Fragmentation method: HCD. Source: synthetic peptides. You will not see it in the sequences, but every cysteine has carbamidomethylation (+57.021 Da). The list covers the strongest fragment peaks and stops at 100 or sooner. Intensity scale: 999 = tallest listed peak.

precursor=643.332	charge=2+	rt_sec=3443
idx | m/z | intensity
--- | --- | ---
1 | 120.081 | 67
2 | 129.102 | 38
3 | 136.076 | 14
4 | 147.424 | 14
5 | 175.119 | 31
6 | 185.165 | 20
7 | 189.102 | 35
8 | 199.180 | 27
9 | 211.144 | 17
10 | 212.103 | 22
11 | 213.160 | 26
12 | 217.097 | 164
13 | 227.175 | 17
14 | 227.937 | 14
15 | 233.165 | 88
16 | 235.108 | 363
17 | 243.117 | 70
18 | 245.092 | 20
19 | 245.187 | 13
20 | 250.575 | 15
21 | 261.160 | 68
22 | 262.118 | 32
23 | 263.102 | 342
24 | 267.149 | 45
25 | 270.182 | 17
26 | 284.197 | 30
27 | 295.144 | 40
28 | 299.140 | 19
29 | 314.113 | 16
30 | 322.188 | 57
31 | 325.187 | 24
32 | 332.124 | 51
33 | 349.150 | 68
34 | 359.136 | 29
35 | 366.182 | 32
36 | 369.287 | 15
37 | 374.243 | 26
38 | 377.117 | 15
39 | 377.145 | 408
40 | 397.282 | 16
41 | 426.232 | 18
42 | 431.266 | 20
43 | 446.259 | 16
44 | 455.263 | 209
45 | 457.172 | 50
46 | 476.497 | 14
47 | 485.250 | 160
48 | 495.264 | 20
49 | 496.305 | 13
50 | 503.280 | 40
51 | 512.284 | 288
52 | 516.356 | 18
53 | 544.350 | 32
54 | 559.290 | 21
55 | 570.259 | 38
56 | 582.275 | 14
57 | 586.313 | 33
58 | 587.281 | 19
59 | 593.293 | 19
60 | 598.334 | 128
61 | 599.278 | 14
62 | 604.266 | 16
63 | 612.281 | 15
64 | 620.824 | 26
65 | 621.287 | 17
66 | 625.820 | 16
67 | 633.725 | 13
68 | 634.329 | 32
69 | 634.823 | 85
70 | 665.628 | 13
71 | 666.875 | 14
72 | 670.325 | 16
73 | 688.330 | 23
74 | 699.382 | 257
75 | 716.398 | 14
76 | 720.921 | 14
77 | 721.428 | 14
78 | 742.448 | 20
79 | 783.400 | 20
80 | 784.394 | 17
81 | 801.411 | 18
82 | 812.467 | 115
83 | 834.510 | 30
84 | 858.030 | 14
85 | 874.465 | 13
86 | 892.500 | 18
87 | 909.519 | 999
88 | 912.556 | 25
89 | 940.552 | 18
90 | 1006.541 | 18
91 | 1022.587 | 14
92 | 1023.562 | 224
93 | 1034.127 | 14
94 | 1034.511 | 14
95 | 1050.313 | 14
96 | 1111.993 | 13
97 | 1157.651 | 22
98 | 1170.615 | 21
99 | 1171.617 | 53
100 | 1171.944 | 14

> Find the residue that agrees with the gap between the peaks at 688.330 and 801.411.
The spacing of 113.081 matches leucine or isoleucine (L/I), whose residue mass is 113.084.

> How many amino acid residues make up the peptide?
Residues: 10.

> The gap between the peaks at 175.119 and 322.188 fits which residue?
The separation is 147.069, consistent with phenylalanine (F) at residue mass 147.068.

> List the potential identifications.
  DFNPLTLYFR (prob. 0.99)

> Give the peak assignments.
y1 (175.119), y2 (322.188), y3 (485.250), y4 (598.334), y5 (699.382), y6 (812.467), y7 (909.519), y7 2+ (455.263), y8 (1023.562), y8 2+ (512.284), b2 (263.102), b3 (377.145), b5 (587.281), b6 (688.330), b7 (801.411), y7-NH3 (892.500), y7-H2O 2+ (446.259), y8-NH3 (1006.541), y8-H2O 2+ (503.280), b2-H2O (245.092), b3-H2O (359.136), b4-NH3 (457.172), b5-NH3 (570.259), b6-H2O (670.325), b7-H2O (783.400), b7-NH3 (784.394), a2 (235.108), a3 (349.150), a5 (559.290), precursor-H2O 2+ (634.329), precursor-NH3 2+ (634.823), internal PL (211.144), internal NP (212.103), internal FN (262.118), internal NPL (325.187), internal NPLT (426.232), immonium F (120.081), immonium Y (136.076)

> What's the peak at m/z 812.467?
m/z 812.467, ion y6, the last 6 residues (LTLYFR), charge 1+.

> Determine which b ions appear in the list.
b2, b3, b5, b6 and b7.

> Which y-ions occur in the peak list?
y1, y2, y3, y4, y5, y6, y7 and y8.